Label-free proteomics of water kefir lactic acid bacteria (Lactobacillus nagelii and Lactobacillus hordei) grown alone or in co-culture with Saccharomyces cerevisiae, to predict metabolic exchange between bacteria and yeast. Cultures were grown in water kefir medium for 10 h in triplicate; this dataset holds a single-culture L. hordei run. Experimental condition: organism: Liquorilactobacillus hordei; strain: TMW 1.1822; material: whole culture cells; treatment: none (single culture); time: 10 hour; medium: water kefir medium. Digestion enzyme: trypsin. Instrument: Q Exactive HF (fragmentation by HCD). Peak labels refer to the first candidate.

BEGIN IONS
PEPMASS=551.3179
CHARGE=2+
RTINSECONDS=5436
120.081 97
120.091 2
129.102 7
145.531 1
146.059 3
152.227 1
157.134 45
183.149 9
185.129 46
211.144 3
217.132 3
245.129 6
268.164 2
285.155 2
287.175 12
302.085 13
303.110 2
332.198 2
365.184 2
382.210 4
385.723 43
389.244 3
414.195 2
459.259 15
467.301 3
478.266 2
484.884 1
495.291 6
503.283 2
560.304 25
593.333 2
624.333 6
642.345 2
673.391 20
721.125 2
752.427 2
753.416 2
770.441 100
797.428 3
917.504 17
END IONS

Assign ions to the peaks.
389.24 [y3] | 503.28 [y4] | 560.30 [y5] | 673.39 [y6] | 770.44 [y7] | 385.72 [y7^2] | 917.50 [y8] | 459.26 [y8^2] | 185.13 [b2] | 332.20 [b3] | 129.10 [y1-18] | 752.43 [y7-18] | 753.42 [y7-17] | 157.13 [a2] | 183.15 [int. PI-28] | 211.14 [int. PI] | 217.13 [int. FP-28] | 245.13 [int. FP] | 268.16 [int. PIG] | 285.16 [int. IGN] | 382.21 [int. PIGN] | 495.29 [int. PIGNL] | 624.33 [int. PIGNLE] | 120.08 [immonium F]

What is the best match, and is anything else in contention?
ALFPIGNLEK
Estimated probability: 0.99
Not ruled out: nothing close

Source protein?
tRNA-specific 2-thiouridylase MnmA (mnmA, A0A3Q8CXR4, Liquorilactobacillus hordei), residues 167 to 176.

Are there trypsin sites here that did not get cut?
None present.

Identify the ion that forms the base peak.
The identity of the m/z 770.441 peak is y7: the last 7 residues (PIGNLEK), charge 1+.

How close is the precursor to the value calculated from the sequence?
Error -1.6 ppm vs. calculated m/z 551.3188.